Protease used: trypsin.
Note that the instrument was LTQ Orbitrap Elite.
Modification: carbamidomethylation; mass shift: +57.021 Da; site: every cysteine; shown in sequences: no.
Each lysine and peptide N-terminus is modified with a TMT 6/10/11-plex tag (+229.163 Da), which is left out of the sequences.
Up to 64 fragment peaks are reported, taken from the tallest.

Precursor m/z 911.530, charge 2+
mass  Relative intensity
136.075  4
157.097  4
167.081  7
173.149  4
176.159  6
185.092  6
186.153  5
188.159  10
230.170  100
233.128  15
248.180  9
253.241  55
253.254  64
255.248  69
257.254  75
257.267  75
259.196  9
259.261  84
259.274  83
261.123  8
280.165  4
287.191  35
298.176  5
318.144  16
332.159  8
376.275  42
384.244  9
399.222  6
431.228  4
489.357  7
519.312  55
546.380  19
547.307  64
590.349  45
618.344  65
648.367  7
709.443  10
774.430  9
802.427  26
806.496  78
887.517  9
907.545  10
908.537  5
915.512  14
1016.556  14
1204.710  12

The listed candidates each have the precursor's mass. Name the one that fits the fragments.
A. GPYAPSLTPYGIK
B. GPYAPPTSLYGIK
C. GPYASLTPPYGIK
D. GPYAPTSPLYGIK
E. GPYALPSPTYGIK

A

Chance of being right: 99%
Identified fragments: 136.075 imm. Y, 230.170 cleaved tag, 259.196 a1, 280.165 int(PSL-18), 287.191 b1, 298.176 int(PSL), 318.144 int(PYG), 332.159 int(PYA), 376.275 y1, 384.244 b2, 399.222 int(PSLT), 431.228 int(PYGI), 489.357 y2, 519.312 a3, 546.380 y3, 547.307 b3, 590.349 a4, 618.344 b4, 709.443 y4, 774.430 a6, 802.427 b6, 806.496 y5, 887.517 a7, 907.545 y6, 915.512 b7, 1016.556 b8, 1204.710 y9